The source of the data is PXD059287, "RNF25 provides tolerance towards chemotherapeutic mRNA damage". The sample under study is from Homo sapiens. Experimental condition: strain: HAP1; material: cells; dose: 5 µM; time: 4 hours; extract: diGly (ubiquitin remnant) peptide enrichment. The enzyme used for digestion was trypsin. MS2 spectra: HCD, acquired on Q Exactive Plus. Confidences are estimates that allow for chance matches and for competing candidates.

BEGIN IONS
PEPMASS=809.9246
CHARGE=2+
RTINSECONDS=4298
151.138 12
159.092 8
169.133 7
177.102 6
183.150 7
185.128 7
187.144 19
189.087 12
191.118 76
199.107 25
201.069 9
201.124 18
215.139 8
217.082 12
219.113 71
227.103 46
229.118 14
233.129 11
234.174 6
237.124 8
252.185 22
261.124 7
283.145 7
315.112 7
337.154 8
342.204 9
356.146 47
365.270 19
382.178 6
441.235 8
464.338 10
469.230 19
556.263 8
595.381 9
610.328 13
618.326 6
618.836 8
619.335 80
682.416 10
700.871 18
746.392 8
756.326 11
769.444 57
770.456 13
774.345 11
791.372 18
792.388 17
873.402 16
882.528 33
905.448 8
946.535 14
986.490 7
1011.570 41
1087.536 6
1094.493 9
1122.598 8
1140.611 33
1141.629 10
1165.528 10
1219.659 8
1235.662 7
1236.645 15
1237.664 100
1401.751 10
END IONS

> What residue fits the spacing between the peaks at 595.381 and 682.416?
Gap 87.035: serine (S), residue mass 87.032.

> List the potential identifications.
AFYPEEISSMVLTK[Label:2H(4)] (99%)

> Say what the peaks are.
151.14: y1
187.14: LT-CO internal
191.12: a2
199.11: PE-CO internal
201.12: IS internal
215.14: LT internal
219.11: b2
227.10: PE internal
233.13: YP-CO internal
234.17: y2-H2O
252.19: y2
261.12: YP internal
356.15: PEE internal
365.27: y3
382.18: b3
464.34: y4
469.23: PEEI internal
556.26: PEEIS internal
595.38: y5
610.33: y11-H2O^2
619.34: y11^2
682.42: y6
700.87: y12^2
769.44: y7
882.53: y8
1011.57: y9
1122.60: y10-H2O
1140.61: y10
1219.66: y11-H2O
1237.66: y11